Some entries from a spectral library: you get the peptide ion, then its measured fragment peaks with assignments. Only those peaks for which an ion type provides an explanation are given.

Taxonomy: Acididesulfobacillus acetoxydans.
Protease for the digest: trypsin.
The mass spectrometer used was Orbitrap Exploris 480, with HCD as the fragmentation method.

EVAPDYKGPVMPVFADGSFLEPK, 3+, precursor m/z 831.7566
104.054	33 immonium M
120.082	56 immonium F
129.103	46 y1-H2O
136.077	65 immonium Y
147.114	21 y1
169.135	39 internal PV-CO
197.130	23 internal PV
201.124	74 a2
229.121	46 b2
244.167	64 y2
300.158	100 b3
355.200	18 y3-H2O
653.841	33 y12++
757.380	23 b14-NH3++
759.395	56 y7-H2O
777.417	23 y7
874.425	36 y8-H2O
892.447	42 y8
963.492	50 y9
1038.521	20 b10-H2O
1056.555	21 b10
1097.555	24 y20++
1110.544	87 y10
1187.599	25 b11
1209.638	18 y11
1306.681	40 y12
Chance of being right: 0.99

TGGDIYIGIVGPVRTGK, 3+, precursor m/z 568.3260
129.103	17 y1-H2O
131.082	18 a2
136.077	18 immonium Y
147.114	11 y1
159.077	31 b2
185.166	75 internal IV-CO
213.161	30 internal IV
216.099	8 b3
230.079	9 internal GGD
249.162	12 internal IY-CO
277.156	8 internal IY
286.142	9 internal GDI
327.204	22 internal GIVG
329.209	17 y6++
331.126	23 b4
357.720	12 y7++
407.256	15 y8++
416.217	8 a5
426.201	8 b5-H2O
444.211	10 b5
492.305	10 y10++
630.381	13 y12++
657.409	36 y6
714.431	100 y7
759.377	18 b8-H2O
772.947	8 y15++
777.380	18 b8
801.460	9 y16++
801.957	10 y16++ isotope
813.499	59 y8
983.604	54 y10
1096.687	8 y11
1097.683	11 y11 isotope
Chance of being right: 0.99

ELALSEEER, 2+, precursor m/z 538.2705
102.056	5 a1
157.134	8 internal LA-CO
175.120	12 y1
183.114	2 internal LS-H2O
185.130	5 internal LA
201.125	5 internal LS
215.140	45 a2
225.125	7 b2-H2O
243.136	16 b2
272.162	2 internal ALS
296.164	7 b3-H2O
304.164	9 y2
314.172	11 b3
381.691	2 y6++
408.199	3 y7-H2O++
409.247	3 b4-H2O
433.208	9 y3
496.277	2 b5-H2O
562.250	17 y4
631.273	4 y5-H2O
632.256	3 y5-NH3
649.282	100 y5
762.367	42 y6
833.404	65 y7
Chance of being right: 0.99